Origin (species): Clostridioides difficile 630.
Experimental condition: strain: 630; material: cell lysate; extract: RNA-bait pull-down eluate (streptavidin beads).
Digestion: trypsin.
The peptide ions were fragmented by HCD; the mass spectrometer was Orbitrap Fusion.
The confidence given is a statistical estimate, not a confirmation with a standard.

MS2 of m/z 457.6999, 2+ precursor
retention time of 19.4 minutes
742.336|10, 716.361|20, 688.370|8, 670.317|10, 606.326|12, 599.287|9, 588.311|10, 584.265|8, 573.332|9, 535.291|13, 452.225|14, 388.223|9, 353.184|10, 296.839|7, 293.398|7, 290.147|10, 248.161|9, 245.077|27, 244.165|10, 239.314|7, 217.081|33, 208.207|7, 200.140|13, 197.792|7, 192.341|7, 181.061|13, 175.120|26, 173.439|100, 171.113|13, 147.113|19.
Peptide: DEAFGM[Oxidation]TK [0.99]
Molecular formula: C38H59N9O15S
Precursor mass error: +0.1 ppm
Matched intensity: 29%
Cleavages seen: 4 of 7
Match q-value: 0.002
Protein: Aldehyde-alcohol dehydrogenase (adhE1, Q184F6)
Residues: 97-104
Taxon: Clostridioides difficile
Stretches of unproven order: D1-E2, F4-M6
Fragment assignments: 147.113 -> y1 | 217.081 -> a2 | 245.077 -> b2 | 248.161 -> y2 | 388.223 -> y4-CH4SO | 535.291 -> y5-CH4SO | 599.287 -> y5 | 606.326 -> y6-CH4SO